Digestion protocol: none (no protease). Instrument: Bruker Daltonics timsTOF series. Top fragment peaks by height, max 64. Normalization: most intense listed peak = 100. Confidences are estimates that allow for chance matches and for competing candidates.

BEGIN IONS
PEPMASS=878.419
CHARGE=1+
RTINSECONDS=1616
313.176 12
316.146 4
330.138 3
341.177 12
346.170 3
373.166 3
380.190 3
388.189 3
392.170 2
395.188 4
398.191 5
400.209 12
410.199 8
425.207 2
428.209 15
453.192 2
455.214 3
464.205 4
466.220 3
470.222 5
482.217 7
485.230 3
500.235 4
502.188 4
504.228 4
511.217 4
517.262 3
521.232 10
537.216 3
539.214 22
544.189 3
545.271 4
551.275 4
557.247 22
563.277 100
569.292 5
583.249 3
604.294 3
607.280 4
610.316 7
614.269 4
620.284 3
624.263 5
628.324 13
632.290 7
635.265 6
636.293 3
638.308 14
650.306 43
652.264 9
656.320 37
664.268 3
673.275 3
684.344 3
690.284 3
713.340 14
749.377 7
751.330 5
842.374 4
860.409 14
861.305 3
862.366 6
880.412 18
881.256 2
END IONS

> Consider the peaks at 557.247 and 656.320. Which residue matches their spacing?
Observed difference: 99.073. Matching residue: valine (V). Residue mass: 99.068.

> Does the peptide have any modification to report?
Modifications to report: none.

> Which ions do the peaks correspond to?
y5+ 466.220 | y6+ 563.277 | y7+ 650.306 | y8+ 749.377 | b3+ 316.146 | b5+ 500.235 | b6+ 557.247 | b7+ 656.320 | b8+ 713.340 | y6-H2O+ 545.271 | y7-H2O+ 632.290 | b4-H2O+ 395.188 | b5-H2O+ 482.217 | b7-H2O+ 638.308 | a7+ 628.324 | precursor-H2O+ 860.409 | internal PSGV 341.177

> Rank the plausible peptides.
1) EVSPSGVGF [0.99]

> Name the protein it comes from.
Aftiphilin (AFTPH, Q6ULP2), residues 36 to 44.

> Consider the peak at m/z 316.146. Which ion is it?
Assignment for m/z 316.146: b3+, i.e. the first 3 residues (EVS), charge 1+.

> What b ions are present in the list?
b3, b5, b6, b7 and b8.